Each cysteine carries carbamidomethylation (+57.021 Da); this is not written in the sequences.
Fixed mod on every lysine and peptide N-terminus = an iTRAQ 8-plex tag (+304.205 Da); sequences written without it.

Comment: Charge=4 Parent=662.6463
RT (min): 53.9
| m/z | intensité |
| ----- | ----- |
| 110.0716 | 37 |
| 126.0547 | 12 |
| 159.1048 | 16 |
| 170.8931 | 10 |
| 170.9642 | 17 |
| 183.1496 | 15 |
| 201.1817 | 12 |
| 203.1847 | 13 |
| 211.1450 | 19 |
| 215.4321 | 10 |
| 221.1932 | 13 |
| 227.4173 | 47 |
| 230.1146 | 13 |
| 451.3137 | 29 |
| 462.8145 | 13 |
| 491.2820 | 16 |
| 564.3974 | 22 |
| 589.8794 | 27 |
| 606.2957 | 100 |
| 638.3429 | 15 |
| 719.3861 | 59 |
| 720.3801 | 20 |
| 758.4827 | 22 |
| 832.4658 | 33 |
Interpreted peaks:
| m/z | ion |
|---|---|
| 451.3137 | y1 |
| 564.3974 | y2 |
| 758.4827 | y4 |
| 589.8794 | y8^2+ |
| 491.2820 | b2 |
| 606.2957 | b3 |
| 719.3861 | b4 |
| 832.4658 | b5 |
| 183.1496 | internal IP-CO |
| 211.1450 | internal IP |
| 230.1146 | internal TGA |
| 110.0716 | immonium H |
Rank 1: EGDIIPPLTGATPPLIGHLK
Match confidence: 90%
Precursor error: -0.3 ppm
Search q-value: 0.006
From protein: TP53-binding protein 1 (TP53BP1, A0A452E2Y2)
Species: Capra hircus
Observed mass: 2646.556 Da

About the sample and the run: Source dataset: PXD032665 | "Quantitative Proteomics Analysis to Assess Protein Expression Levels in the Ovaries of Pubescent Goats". Material from Capra hircus was analysed. Conditions of this sample: strain: Anhui white goat; material: ovary; itraq mix: prepubertal and pubertal ovaries. The digest was prepared with trypsin. Instrument used: Q Exactive HF.